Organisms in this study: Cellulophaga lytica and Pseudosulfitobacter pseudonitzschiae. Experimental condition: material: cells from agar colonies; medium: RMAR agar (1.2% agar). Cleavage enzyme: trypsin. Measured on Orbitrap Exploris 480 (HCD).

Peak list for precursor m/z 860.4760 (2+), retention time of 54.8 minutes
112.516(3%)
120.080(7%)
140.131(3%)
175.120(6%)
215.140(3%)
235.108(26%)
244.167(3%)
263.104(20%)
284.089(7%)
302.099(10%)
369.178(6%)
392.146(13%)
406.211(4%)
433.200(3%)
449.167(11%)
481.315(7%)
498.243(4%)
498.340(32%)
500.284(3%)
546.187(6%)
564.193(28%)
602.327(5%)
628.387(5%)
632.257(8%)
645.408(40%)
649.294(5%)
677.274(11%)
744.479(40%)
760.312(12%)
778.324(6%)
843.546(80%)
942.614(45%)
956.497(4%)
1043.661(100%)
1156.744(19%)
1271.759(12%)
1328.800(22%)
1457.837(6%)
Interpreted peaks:
175.120	y1 +R
498.340	y4 +PIL
645.408	y5 +F
744.479	y6 +V
843.546	y7 +V
942.614	y8 +V
1043.661	y9 +T
1156.744	y10 +I
1328.800	y12 +GD
1457.837	y13 +E
263.104	b2 +DF
392.146	b3 +E
449.167	b4 +G
564.193	b5 +D
677.274	b6 +I
778.324	b7 +T
481.315	y4-NH3
628.387	y5-NH3
546.187	b5-H2O
760.312	b7-H2O
235.108	a2
215.140	internal-IT
284.089	internal-EGD-H2O
302.099	internal-EGD
120.080	immonium F
Likeliest peptide: DFEGDITVVVFPILR
Confidence in the match: 0.99
Could also be: none close
Modified residues: none
Formula: C81H126N18O23
Calculated mass: 1718.9243 Da
Precursor error: +7.6 ppm
Bond coverage: 11 of 14
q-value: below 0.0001
Species: Cellulophaga lytica
Neutral mass: 1718.937 Da
Residues whose order the peaks leave open: D1-F2, P12-L14